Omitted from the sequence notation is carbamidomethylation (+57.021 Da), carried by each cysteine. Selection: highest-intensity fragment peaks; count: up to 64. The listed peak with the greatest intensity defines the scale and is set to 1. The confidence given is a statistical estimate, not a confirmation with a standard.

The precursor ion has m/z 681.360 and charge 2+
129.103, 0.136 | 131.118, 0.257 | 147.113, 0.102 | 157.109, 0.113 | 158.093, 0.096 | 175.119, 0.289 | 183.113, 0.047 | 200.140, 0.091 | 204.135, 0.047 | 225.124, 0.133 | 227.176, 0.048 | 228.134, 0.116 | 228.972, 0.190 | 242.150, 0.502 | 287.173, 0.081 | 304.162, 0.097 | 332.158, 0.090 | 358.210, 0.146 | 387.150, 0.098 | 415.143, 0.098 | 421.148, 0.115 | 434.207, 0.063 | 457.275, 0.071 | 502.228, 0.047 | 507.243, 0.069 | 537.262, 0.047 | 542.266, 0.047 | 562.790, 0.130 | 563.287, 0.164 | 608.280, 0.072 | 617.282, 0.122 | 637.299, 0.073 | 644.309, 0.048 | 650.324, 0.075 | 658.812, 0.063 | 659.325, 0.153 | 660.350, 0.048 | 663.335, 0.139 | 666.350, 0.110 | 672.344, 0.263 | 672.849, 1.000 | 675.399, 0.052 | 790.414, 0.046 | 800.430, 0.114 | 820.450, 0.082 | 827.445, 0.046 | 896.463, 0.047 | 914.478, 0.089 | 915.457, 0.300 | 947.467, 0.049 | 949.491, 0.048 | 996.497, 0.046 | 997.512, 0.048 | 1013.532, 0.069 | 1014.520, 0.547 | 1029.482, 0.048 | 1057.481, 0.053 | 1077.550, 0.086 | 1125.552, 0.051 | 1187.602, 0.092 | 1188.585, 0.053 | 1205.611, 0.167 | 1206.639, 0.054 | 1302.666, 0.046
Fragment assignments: no ion series assigned
Likeliest peptide: no reliable match

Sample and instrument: Protein digestion was performed with trypsin. The fragmentation method was HCD, and the measurements were made on Orbitrap Exploris 480.